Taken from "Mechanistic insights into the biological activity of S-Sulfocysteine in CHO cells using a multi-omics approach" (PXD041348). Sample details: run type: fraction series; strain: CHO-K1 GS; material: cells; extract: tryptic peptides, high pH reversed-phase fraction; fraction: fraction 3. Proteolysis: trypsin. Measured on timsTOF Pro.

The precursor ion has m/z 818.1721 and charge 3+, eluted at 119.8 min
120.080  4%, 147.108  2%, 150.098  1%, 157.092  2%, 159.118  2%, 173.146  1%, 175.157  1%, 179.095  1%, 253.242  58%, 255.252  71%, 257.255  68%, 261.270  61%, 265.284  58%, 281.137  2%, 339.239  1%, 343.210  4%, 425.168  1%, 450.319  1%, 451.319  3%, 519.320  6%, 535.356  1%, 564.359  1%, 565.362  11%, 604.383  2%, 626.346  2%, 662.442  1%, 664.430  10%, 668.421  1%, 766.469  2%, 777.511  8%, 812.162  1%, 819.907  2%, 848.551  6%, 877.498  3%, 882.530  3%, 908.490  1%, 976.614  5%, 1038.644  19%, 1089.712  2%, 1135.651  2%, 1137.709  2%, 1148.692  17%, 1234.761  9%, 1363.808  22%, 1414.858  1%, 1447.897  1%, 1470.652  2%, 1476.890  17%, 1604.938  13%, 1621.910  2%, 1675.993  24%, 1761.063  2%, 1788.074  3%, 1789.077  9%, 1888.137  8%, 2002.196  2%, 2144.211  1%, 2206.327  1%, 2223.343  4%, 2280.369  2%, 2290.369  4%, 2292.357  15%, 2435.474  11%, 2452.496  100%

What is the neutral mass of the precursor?
With 1.00728 as the proton mass, (m/z − 1.00728) × 3 = 2451.494 Da.

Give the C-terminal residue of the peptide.
K (lysine).

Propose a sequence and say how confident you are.
[+304.2071]-SVK[+304.2071]DPVEIQALVNK[+304.2071] - confident

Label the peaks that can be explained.
451.319 = y1, 565.362 = y2, 664.430 = y3, 777.511 = y4, 848.551 = y5, 976.614 = y6, 1414.858 = y10, 1038.644 = b4, 1234.761 = b6, 1363.808 = b7, 1476.890 = b8, 1604.938 = b9, 1675.993 = b10, 1789.077 = b11, 1888.137 = b12, 2002.196 = b13, 1761.063 = a11, 812.162 = precursor-H2O 3+, 2452.496 = precursor

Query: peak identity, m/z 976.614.
m/z 976.614 = y6; the last 6 residues (QALVNK), charge 1+.

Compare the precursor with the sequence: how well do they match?
Calculated m/z 818.1700 implies an error of +2.5 ppm.

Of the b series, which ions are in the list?
b4, b6, b7, b8, b9, b10, b11, b12 and b13.

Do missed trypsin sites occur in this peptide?
Cleavage did not occur after K3; the total is 1.